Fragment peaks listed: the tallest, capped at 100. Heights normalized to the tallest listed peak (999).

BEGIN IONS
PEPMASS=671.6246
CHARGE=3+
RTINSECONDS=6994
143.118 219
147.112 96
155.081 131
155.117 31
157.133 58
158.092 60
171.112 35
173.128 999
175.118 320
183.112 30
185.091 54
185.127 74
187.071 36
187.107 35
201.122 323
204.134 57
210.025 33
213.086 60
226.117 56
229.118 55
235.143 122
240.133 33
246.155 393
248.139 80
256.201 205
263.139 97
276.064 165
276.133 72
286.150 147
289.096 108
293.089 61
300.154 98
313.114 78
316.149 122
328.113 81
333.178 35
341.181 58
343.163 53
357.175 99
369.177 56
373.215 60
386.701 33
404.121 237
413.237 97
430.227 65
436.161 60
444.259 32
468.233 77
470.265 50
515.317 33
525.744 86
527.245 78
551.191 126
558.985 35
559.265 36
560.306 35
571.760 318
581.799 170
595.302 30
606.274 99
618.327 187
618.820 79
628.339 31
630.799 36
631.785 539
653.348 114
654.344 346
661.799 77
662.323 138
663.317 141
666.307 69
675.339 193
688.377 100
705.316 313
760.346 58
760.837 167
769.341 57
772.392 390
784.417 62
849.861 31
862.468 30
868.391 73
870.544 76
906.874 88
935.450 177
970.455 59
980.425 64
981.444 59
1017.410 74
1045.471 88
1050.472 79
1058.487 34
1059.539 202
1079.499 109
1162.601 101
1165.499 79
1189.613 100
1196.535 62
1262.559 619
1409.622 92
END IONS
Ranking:
- TVDC[Carbamidomethyl]QFPDDYPK[Carbamidomethyl]EDAR - 50%
- TVDC[Carbamidomethyl]QFPDDYPKE[Carbamidomethyl]DAR - 10%
- TVDC[Carbamidomethyl]QFPDDYPKED[Carbamidomethyl]AR - 10%
- another sequence or form - 30%
Ions assigned under the best match: 158.092 is y1-NH3, 173.128 is a2, 175.118 is y1, 183.112 is b2-H2O, 185.091 is int. PD-CO, 187.071 is int. DA, 201.122 is b2, 213.086 is int. PD, 246.155 is y2, 248.139 is int. QF-CO, 276.064 is int. DC[Carbamidomethyl], 276.133 is int. QF, 289.096 is int. C[Carbamidomethyl]Q, 316.149 is b3, 328.113 is int. PDD, 386.701 is y6(2+), 404.121 is int. DC[Carbamidomethyl]Q, 436.161 is int. C[Carbamidomethyl]QF, 468.233 is y7(2+), 525.744 is y8(2+), 527.245 is int. PK[Carbamidomethyl]ED, 551.191 is int. DC[Carbamidomethyl]QF, 631.785 is y10(2+), 675.339 is y5, 705.316 is y11(2+), 760.346 is y12-H2O(2+), 760.837 is y12-NH3(2+), 769.341 is y12(2+), 772.392 is y6, 906.874 is y14(2+), 935.450 is y7, 1050.472 is y8, 1165.499 is y9, 1262.559 is y10, 1409.622 is y11

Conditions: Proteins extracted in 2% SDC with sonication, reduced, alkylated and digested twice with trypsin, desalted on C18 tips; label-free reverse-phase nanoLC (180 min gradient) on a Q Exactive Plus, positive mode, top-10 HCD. Experimental condition: organism: Synechococcus; treatment: cyanophage infection. Peptides were produced with trypsin as the protease. Fragmentation = HCD.